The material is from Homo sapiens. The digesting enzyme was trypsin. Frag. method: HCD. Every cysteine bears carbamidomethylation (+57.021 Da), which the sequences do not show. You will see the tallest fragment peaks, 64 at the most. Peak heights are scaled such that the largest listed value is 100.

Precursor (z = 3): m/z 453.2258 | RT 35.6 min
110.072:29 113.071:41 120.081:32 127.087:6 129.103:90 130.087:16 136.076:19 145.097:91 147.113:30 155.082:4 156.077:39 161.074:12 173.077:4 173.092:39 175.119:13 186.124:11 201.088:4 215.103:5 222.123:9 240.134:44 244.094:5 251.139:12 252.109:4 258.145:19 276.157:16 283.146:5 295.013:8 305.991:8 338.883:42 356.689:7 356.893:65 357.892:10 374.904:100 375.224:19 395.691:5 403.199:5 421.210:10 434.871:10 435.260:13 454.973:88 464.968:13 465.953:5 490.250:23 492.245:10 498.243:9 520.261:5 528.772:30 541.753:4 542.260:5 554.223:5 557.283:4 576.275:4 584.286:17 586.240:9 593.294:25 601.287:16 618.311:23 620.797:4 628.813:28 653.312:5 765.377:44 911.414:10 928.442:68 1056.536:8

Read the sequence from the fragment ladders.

With m/z 453.2258 and charge 3+, the precursor has a neutral mass of 1356.656 Da.

y ions in order from the C-terminus, measured from water plus a proton (19.018):
y1 147.113: +128.095 = K
y2 276.157: +129.044 = E
y3 375.224: +99.067 = V
y4 490.250: +115.026 = D
y5 618.311: +128.061 = Q
y6 765.377: +147.066 = F
y7 928.442: +163.065 = Y
y8 1056.536: +128.094 = K
Subtracting the last y ion from MH+: 301.13 = an open gap

The b series is read from the N-terminus and starts from a proton (1.007):
b2 173.092: +172.085 = perhaps A + T (order unknown)
b(n) 593.294: +420.202 = an open gap

Given the precursor mass, the b ion at 173.092 and the y ion at 1056.536 break bonds that are 129.04 apart: E

That gives [172.085]EKYFQDVEK; these steps do not settle the rest.

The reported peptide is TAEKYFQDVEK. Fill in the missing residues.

172.085 Da is TA, whose residues add up to 172.085.
Its calculated mass is 1356.656 Da, and the precursor gives 1356.656.

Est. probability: 99%
Ion assignments:
m/z 120.081: imm. F
m/z 129.103: y1-H2O
m/z 130.087: y1-NH3
m/z 136.076: imm. Y
m/z 145.097: a2
m/z 147.113: y1
m/z 155.082: b2-H2O
m/z 173.092: b2
m/z 201.088: AE internal
m/z 215.103: DV internal
m/z 244.094: QD internal
m/z 258.145: y2-H2O
m/z 276.157: y2
m/z 375.224: y3
m/z 403.199: EKY-H2O internal
m/z 421.210: EKY internal
m/z 490.250: y4
m/z 492.245: AEKY internal
m/z 520.261: y8-NH3²⁺
m/z 528.772: y8²⁺
m/z 554.223: YFQD internal
m/z 584.286: y9-H2O²⁺
m/z 593.294: b5
m/z 601.287: y5-NH3
m/z 618.311: y5
m/z 628.813: y10²⁺
m/z 765.377: y6
m/z 911.414: y7-NH3
m/z 928.442: y7
m/z 1056.536: y8